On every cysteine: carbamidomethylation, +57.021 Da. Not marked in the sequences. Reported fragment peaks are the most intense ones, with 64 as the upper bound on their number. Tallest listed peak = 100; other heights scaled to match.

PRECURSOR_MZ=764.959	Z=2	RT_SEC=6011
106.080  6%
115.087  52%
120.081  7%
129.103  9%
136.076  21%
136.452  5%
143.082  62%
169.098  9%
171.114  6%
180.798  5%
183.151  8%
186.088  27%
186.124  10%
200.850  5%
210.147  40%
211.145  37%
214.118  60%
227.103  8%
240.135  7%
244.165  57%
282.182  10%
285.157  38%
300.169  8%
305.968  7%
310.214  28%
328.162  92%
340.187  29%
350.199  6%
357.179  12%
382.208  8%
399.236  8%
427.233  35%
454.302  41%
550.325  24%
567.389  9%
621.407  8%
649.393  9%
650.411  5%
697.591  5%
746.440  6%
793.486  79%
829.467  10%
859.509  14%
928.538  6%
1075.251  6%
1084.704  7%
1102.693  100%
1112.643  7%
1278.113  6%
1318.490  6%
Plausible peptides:
  (+43.01)-VANVPLVPEIPIPK	90%
PTMs: carbamylation on the N-terminus; Monoisotopic mass: 1527.9025 Da; Intensity explained: 78%; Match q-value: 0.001; Source protein: Putative pyruvate, phosphate dikinase regulatory protein (CD630_24110, Q181Z6); Residues: 172-185; Observed mass: 1527.903 Da; Order not shown by the fragments: P5-V7, P8-E9, P11-I12, P13-K14
Marked peaks:
* 244.165 = y2
* 454.302 = y4
* 567.389 = y5
* 793.486 = y7
* 1102.693 = y10
* 143.082 = b1
* 214.118 = b2
* 328.162 = b3
* 427.233 = b4
* 129.103 = y1-18
* 649.393 = y12-18^2+
* 115.087 = a1
* 186.124 = a2
* 300.169 = a3
* 399.236 = a4
* 183.151 = int PL-28
* 186.088 = int AN
* 211.145 = int PL
* 227.103 = int PE
* 285.157 = int ANV
* 310.214 = int VPL
* 340.187 = int PEI
* 382.208 = int ANVP
* 550.325 = int PEIPI

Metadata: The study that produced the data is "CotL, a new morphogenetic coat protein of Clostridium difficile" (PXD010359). The specimen is from Clostridioides difficile 630. Sample details: strain: 630; material: spores; extract: total spore proteins, urea 8 M. The protein sample was treated with trypsin for digestion. Peptides were fragmented with HCD and the spectra were recorded on Q Exactive HF.